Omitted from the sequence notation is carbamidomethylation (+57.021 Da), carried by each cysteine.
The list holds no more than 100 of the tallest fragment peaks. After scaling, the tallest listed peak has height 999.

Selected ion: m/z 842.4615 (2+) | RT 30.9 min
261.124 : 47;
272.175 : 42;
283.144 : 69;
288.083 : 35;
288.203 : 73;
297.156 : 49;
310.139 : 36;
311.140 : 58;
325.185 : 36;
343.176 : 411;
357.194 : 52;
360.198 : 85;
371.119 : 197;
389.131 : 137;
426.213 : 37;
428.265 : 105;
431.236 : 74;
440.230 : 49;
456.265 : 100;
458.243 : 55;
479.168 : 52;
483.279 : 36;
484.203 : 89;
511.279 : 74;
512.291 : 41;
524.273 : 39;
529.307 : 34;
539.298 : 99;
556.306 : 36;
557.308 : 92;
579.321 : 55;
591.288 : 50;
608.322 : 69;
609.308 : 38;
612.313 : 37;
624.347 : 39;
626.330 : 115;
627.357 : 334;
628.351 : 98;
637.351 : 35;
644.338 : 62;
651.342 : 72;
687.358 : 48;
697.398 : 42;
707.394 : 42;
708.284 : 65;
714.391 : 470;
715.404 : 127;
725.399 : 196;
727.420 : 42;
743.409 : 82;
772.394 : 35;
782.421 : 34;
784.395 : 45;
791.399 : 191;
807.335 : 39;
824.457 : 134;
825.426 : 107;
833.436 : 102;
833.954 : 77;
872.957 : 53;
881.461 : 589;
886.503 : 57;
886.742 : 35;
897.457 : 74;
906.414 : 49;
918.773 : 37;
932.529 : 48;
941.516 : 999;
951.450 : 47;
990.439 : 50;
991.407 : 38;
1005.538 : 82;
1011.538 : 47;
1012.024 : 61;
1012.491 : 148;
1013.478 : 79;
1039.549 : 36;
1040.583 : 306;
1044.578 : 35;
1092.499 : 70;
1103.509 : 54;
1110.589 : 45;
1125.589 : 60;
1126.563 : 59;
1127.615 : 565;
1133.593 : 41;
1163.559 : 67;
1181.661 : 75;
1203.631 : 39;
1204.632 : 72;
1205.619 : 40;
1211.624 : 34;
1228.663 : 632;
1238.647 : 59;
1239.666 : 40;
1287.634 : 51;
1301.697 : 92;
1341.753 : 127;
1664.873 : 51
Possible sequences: {"VGWLTSVVQSPVAGQR": "almost certain, 99%"}
Molecular formula: C75H122N22O22; Calculated monoisotopic mass: 1682.9104 Da; Intensity explained: 50%
Annotation: int PVAG 325.19, b3 343.18, int GWL 357.19, y3 360.20, a4 428.27, y4 431.24, b4 456.27, b5-H2O 539.30, b5 557.31, b6-H2O 626.33, y6 627.36, b6 644.34, y7 714.39, b7-H2O 725.40, b7 743.41, y8-NH3 825.43, precursor-NH3++ 833.95, y9 941.52, b10-H2O 1039.55, y10 1040.58, y11-NH3 1110.59, y11 1127.62, y12 1228.66, y13 1341.75

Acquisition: This sample is of Myxococcus xanthus DK 1622 origin. Sample details: strain: DK1622 background; material: cells. Peptides were produced with trypsin as the protease. Fragment spectra were generated by HCD and measured on Orbitrap Exploris 480.